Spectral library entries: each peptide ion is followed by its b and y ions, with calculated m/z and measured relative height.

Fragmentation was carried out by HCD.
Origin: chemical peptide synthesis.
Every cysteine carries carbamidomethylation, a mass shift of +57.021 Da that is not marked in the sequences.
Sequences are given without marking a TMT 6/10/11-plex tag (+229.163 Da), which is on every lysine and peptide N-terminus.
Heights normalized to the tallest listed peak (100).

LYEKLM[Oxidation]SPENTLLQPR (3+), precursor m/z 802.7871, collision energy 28
272.172 67 y2
343.254 67 b1
496.813 33 b4++
553.355 67 b5++
626.872 100 b6++
670.388 67 b7++
783.436 33 b9++
1032.553 33 y15++
1067.584 33 y9

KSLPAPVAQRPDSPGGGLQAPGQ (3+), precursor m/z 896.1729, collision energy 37
147.076 31 y1
204.098 38 y2
301.151 100 y3
337.734 6 b2++
372.188 16 y4
394.276 18 b3++
442.802 2 b4++
478.321 16 b5++
526.847 1 b6++
576.381 4 b7++
587.428 11 b1
611.900 3 b8++
674.460 10 b2
675.929 1 b9++
753.980 5 b10++
787.544 12 b3
860.020 33 b12++
903.536 4 b13++
955.634 6 b5
980.573 1 b15++
1009.083 2 b16++
1037.594 14 b17++
1094.136 10 b18++
1151.755 2 b7
1158.165 21 b19++
1193.684 5 b20++

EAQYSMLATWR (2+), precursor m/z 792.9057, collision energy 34
175.119 89 y1
359.213 100 b1
361.198 24 y2
430.250 57 b2
462.246 16 y3
533.283 15 y4
558.308 67 b3
646.367 12 y5
721.372 38 b4
777.408 13 y6
808.404 52 b5
864.440 40 y7
939.444 72 b6
1027.503 40 y8
1052.528 45 b7
1123.566 47 b8
1155.562 33 y9
1224.613 29 b9
1226.599 65 y10
1410.693 9 b10

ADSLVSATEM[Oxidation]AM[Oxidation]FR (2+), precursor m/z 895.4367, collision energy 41
175.119 49 y1
301.207 34 b1
322.187 29 y2
416.234 100 b2
469.223 2 y3
503.266 73 b3
540.260 3 y4
616.350 82 b4
715.419 59 b5
802.451 30 b6
873.488 17 b7
974.536 12 b8
1103.578 8 b9

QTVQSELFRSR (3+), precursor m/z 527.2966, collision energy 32
120.081 19 imm(F)
175.119 46 y1
209.630 3 y3++
262.151 19 y2
283.164 8 y4++
339.706 78 y5++
358.229 24 b1
404.227 8 y6++
447.743 16 y7++
459.276 81 b2
511.773 16 y8++
558.345 100 b3
561.307 14 y9++
565.320 16 y4
611.831 46 y10++
659.869 16 b9++
678.405 16 y5
686.403 41 b4
703.385 46 b10++
773.435 27 b5
807.447 8 y6
894.479 22 y7
902.478 59 b6
1015.562 8 b7
1022.538 5 y8

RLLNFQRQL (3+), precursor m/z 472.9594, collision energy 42
132.102 57 y1
193.639 100 b1++
250.181 18 b2++
260.160 8 y2
306.723 18 b3++
363.745 100 b4++
386.271 30 b1
416.262 78 y3
437.279 75 b5++
499.355 9 b2
501.308 100 b6++
544.320 59 y4
579.359 28 b7++
612.439 16 b3
691.389 57 y5
726.482 33 b4
805.432 55 y6
873.551 9 b5
918.516 30 y7

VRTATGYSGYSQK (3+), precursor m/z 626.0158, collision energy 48
243.174 14 b2++
293.697 6 b3++
329.239 35 b1
376.276 100 y1
379.740 3 b5++
408.250 18 b6++
485.340 10 b2
489.782 13 b7++
504.334 27 y2
533.298 13 b8++
561.809 9 b9++
586.387 2 b3
591.366 49 y3
657.424 2 b4
754.430 12 y4
758.472 3 b5
811.451 6 y5
815.494 11 b6
898.483 5 y6
1065.589 4 b8
1122.610 6 b9